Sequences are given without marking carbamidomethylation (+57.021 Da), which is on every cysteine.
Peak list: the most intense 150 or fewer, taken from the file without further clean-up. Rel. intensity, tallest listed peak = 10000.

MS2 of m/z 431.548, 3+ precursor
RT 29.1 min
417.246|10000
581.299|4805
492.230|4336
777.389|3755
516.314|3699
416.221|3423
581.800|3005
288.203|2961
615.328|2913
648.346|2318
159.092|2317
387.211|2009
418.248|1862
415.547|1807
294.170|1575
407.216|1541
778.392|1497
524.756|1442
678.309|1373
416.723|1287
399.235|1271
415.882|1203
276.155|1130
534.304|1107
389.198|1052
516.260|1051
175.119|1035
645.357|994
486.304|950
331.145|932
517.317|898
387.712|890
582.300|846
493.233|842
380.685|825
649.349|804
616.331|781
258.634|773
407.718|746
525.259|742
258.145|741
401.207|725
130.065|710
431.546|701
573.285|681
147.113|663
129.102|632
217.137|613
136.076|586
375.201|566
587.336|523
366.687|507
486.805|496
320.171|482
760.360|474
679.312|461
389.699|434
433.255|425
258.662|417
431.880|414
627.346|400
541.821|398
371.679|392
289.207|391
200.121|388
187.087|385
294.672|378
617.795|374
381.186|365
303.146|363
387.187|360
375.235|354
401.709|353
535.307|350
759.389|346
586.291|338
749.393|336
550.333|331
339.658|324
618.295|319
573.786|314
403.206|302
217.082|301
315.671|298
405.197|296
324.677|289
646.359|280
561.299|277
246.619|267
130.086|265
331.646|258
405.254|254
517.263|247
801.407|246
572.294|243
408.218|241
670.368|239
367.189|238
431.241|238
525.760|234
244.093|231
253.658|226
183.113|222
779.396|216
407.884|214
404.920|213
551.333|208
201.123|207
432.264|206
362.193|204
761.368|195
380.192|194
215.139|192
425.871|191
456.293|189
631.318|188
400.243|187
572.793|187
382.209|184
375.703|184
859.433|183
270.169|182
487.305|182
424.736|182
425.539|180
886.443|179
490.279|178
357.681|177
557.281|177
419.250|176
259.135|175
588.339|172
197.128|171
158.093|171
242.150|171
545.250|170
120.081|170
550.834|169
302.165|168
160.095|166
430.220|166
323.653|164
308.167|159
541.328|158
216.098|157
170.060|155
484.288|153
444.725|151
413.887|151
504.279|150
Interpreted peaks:
581.299	y9(2+)
492.230	y4
581.800	y9(2+) 13C
615.328	b5
159.092	W immonium
524.756	y8(2+)
678.309	y5
276.155	y2
516.260	b4
331.145	y5-17(2+)
582.300	y9(2+) 13C2
493.233	y4 13C
616.331	b5 13C
258.634	b4(2+)
525.259	y8(2+) 13C
258.145	y2-18
401.207	b6(2+)
431.546	prec(3+)
147.113	y1
129.102	y1-18
217.137	a2
587.336	a5
679.312	y5 13C
431.880	prec(3+) 13C
387.187	y3-18
401.709	b6(2+) 13C
339.658	y5(2+)
405.197	y3
246.619	y4(2+)
130.086	y1-17
331.646	y5-17(2+) 13C
517.263	b4 13C
801.407	b6
572.294	y9-18(2+)
525.760	y8(2+) 13C2
425.871	prec-17(3+)
572.793	y9-18(2+) 13C
557.281	int RDVW
259.135	b4(2+) 13C
588.339	a5 13C
160.095	W immonium 13C
308.167	b5(2+)
484.288	int LRDV
444.725	b7(2+)
Proposed sequence: MLRDVWSEEK (prob. 99%)
Mods: none; Calculated monoisotopic mass: 1291.6231 Da; Share of listed intensity explained: 34%; Bond coverage: 8 of 9; Precursor neutral mass: 1291.622 Da; Order not shown by the fragments: R3-D4

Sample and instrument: Precursor fragmentation: HCD. Sample: chemically synthesised peptides.